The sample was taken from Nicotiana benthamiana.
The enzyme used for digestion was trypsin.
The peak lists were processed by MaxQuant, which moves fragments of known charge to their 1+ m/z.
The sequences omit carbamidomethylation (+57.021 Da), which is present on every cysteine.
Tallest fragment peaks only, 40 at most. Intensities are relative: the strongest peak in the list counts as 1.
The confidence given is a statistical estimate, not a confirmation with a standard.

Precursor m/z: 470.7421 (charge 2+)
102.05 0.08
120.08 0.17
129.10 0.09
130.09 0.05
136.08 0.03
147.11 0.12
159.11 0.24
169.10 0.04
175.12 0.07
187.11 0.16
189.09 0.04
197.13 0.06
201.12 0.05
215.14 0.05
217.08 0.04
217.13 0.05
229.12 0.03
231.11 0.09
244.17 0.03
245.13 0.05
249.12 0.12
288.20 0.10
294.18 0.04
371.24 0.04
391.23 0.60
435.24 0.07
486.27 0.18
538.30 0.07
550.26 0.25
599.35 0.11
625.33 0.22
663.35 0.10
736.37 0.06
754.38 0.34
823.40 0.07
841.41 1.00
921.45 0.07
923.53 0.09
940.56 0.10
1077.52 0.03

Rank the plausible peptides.
VSESFPFK
Confidence in the match: very high

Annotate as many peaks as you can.
y(1)+ 147.11 | y(2)+ 294.18 | y(3)+ 391.23 | y(4)+ 538.30 | y(5)+ 625.33 | y(6)+ 754.38 | y(7)+ 841.41 | b(2)+ 187.11 | y(1)-H2O+ 129.10 | y(1)-NH3+ 130.09 | y(6)-H2O+ 736.37 | y(7)-H2O+ 823.40 | b(2)-H2O+ 169.10 | a(2)+ 159.11 | int(SE-CO) 189.09 | int(SE) 217.08 | int(FP-CO) 217.13 | int(FP) 245.13 | imm(E) 102.05 | imm(F) 120.08

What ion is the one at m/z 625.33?
At m/z 625.33: y(5)+, corresponding to the last 5 residues (SFPFK), charge 1+.

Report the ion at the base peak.
The identity of the m/z 841.41 peak is y(7)+: the last 7 residues (SESFPFK), charge 1+.